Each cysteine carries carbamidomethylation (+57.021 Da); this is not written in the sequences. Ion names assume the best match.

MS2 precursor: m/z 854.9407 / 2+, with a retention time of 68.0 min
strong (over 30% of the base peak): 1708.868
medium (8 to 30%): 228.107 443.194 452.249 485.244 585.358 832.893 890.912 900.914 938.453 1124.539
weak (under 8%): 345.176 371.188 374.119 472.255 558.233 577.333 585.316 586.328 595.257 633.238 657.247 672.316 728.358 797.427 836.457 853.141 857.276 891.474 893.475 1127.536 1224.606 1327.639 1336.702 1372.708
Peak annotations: {"y_4": 452.249, "y_8": 938.453, "y_10 +SV": 1124.539, "y_12 +LV": 1336.702, "y_14^2 +KE": 797.427, "b_5": 585.316, "b_12-NH3": 1327.639, "a_3": 345.176, "precursor": 1708.868, "internal-EDE": 374.119}
Call: DKELVSVEDELSFAK
Certainty: 0.90
Theoretical neutral mass: 1707.8567 Da
Precursor mass error: +5.9 ppm
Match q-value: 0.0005
Residues whose order the peaks leave open: K2-E3, L4-V5, S6-V7, E8-L11, S12-K15

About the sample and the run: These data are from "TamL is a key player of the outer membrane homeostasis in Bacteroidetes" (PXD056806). The biological material was derived from Flavobacterium johnsoniae. Experimental condition: medium: CYE medium. The digestion used trypsin. Measured on timsTOF Pro.